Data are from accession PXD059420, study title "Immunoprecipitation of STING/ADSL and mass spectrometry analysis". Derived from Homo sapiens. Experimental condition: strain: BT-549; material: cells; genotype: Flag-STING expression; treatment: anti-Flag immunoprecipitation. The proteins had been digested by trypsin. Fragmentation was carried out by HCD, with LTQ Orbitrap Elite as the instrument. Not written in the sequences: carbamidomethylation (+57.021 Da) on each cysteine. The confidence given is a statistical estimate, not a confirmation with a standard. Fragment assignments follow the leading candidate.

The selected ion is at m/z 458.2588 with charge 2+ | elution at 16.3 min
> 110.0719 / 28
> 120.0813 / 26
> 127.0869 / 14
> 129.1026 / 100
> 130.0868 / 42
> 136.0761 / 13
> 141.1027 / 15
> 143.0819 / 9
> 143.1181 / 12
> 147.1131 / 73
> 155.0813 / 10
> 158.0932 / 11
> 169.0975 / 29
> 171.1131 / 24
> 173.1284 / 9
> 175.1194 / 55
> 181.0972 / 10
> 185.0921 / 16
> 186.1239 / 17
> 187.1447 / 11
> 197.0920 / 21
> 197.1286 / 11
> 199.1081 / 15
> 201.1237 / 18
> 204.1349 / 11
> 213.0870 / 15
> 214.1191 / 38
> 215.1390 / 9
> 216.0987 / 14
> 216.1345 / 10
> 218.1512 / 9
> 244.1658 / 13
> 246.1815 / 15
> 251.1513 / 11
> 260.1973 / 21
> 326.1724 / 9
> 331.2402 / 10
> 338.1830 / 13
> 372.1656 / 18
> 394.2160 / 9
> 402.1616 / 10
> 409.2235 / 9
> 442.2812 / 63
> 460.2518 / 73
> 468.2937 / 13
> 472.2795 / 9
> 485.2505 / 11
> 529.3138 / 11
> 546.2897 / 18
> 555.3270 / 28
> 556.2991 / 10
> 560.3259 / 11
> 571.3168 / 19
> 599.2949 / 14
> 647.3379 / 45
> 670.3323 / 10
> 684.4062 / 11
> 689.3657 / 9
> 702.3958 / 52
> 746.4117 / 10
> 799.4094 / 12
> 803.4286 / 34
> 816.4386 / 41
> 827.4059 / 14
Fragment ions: 147.1131 y1 +K, 218.1512 y2 +A, 468.2937 y4 +HL, 555.3270 y5 +S, 702.3958 y6 +F, 816.4386 y7 +N, 214.1191 b2 +VN, 129.1026 y1-H2O, 130.0868 y1-NH3, 201.1237 y2-NH3, 799.4094 y7-NH3, 197.0920 b2-NH3, 186.1239 a2, 338.1830 int(SHL), 372.1656 int(FSH), 409.2235 int(SHLA), 485.2505 int(FSHL), 110.0719 imm H, 120.0813 imm F
Sequence: VNFSHLAK - 0.99
PTMs: none
Share of listed intensity explained: 42%
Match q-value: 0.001
From protein: Inhibitor of nuclear factor kappa-B kinase subunit epsilon (IKBKE, Q14164)
Protein positions: 579-586
Taxon: Homo sapiens
Observed mass: 914.503 Da